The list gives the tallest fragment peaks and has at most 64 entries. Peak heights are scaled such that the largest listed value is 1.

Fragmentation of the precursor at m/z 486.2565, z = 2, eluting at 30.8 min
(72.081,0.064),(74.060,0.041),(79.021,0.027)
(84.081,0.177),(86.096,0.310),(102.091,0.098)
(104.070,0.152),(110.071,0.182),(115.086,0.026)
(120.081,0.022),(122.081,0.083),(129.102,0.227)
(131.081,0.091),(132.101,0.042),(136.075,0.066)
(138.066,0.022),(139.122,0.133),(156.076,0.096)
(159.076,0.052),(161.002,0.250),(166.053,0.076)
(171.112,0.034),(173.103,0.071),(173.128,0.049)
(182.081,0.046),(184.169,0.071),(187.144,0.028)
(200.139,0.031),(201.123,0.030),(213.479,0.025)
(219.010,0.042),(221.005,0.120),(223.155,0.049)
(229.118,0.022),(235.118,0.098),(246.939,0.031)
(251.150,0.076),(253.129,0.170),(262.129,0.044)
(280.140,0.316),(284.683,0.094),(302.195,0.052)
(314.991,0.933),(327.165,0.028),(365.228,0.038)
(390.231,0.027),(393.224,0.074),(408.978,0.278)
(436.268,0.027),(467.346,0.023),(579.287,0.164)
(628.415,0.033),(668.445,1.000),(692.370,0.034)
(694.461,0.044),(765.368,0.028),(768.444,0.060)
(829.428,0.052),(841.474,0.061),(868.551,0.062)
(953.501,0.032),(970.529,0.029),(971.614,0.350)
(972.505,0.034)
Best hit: AAHLPTQPH
Chance of being right: 99%
Modified residues: none | Error: -0.0 ppm | Matched intensity: 24% | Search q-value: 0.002 | Source protein: Homeodomain-interacting protein kinase 2 (HIPK2, Q9H2X6) | Species: Homo sapiens | Stretches of unproven order: P5-Q7
What each peak is:
  280.14 b3
  86.10 imm. L/I
  110.07 imm. H
  253.13 y2
  579.29 y5
  235.12 y2-H2O
  156.08 y1
  393.22 b4
  829.43 y7
  262.13 b3-H2O
  74.06 imm. T
  365.23 a4
  692.37 y6
  327.17 PTQ internal
  115.09 a2
  138.07 y1-H2O

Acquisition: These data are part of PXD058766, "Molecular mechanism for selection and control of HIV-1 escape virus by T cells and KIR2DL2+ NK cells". Organisms in this study: Homo sapiens and Human immunodeficiency virus 1. The study examines how HLA-C*12:02-restricted CD8+ T cells select an HIV-1 Pol escape mutant (PolV472A) and how KIR2DL2+ NK cells recognise cells infected with it. HLA class I immunopeptidomes were profiled from CD4.221-C*12:02 cells infected with wild-type NL4-3 or the PolV472A mutant virus, each sample split into odd and even HPLC fraction pools. Conditions of this sample: strain: CD4.221-C*12:02; material: B lymphoblastoid cells; treatment: HIV-1 NL4-3 infection; genotype: virus wild type; time: 3 days post infection; extract: HLA class I peptides (W6/32 immunoprecipitation); fraction: even fraction pool. No protease digestion was performed before the peptides were measured. Recorded on Q Exactive HF.